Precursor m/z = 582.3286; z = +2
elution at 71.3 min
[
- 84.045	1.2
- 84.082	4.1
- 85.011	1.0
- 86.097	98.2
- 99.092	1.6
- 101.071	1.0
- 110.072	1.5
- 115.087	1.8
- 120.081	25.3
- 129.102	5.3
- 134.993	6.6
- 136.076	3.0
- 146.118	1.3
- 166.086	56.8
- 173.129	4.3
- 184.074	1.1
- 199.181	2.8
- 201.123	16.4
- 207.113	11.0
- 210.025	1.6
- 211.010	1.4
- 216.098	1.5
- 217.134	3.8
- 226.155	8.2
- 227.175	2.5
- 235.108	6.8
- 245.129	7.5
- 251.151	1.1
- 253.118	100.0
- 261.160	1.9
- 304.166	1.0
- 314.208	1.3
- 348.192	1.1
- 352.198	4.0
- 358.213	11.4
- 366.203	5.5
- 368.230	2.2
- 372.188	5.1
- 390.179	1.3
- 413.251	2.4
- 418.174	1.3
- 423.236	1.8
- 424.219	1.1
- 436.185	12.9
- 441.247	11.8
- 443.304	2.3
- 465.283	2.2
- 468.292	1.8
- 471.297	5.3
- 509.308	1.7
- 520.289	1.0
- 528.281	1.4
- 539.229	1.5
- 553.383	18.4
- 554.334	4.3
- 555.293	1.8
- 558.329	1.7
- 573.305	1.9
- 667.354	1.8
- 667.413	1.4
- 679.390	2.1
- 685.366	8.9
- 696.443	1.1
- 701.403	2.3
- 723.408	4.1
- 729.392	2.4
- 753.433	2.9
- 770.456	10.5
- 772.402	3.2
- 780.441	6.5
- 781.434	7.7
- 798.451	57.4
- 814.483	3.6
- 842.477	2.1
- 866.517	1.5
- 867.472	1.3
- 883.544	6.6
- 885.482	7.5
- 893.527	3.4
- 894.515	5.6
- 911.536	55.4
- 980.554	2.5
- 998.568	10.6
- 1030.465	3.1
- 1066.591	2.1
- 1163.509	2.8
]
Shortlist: {"PKNTPFLISF": "leaning, 70%", "PKNTPFLLSF": "doubtful, 25%"}
Peak identities (top candidate):
imm(K-NH3) 84.082
imm(L/I) 86.097
imm(F) 120.081
y1 166.086
internal IS-CO 173.129
internal LI-CO 199.181
internal IS 201.123
internal NT 216.098
internal PF-CO 217.134
b2 226.155
internal LI 227.175
y2-H2O 235.108
internal PF 245.129
y2 253.118
internal FL 261.160
internal LIS 314.208
y3-H2O 348.192
internal PFL 358.213
y3 366.203
a4 413.251
b4-H2O 423.236
b4-NH3 424.219
b4 441.247
internal PFLI 471.297
b5-H2O 520.289
internal PFLIS 558.329
b6-H2O 667.354
b6 685.366
y6 723.408
a7 770.456
b7-H2O 780.441
b7 798.451
a8 883.544
b8-H2O 893.527
b8-NH3 894.515
b8 911.536
b9-H2O 980.554
b9 998.568
y9 1066.591

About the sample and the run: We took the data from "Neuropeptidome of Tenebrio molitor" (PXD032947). Sample source (organism): Tenebrio molitor. These are peptides measured without any protease digest. Which instrument? Q Exactive.